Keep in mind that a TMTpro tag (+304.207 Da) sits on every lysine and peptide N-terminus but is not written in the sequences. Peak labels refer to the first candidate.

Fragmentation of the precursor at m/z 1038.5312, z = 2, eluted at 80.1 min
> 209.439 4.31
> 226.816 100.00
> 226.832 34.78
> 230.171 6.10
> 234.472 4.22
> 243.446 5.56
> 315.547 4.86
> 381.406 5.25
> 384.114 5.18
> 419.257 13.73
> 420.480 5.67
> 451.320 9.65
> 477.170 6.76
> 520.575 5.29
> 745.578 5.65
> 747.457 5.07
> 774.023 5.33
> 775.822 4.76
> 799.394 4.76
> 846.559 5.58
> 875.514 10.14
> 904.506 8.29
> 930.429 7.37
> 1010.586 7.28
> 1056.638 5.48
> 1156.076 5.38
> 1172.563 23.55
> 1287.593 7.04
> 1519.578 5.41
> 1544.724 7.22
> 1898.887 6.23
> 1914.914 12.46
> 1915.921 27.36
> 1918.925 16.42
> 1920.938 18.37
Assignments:
419.257 → b1
904.506 → b6
930.429 → y7
1172.563 → y9
1287.593 → y10
1544.724 → y13
ID: NLSAVDLEEFYSQTR (confidence 0.90)
Modified residues: only the fixed ones; Molecular formula: C85[13C]7H143N21[15N]2O31; Theoretical neutral mass: 2075.0496 Da; Share of listed intensity explained: 16%; Backbone bonds with an ion: 5 of 14; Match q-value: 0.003; From protein: Glutamyl-tRNA(Gln) amidotransferase subunit A (gatA, Q6MRL7); Taxon: Bdellovibrio bacteriovorus; Precursor neutral mass: 2075.048 Da; Order taken from the database: S3-V5, L7-E8, E9-R15

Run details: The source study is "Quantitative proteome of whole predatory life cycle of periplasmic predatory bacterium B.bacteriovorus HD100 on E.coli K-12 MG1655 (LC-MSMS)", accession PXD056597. The sample was obtained from Bdellovibrio bacteriovorus HD100. Enzyme: trypsin. Measured on Orbitrap Fusion Lumos.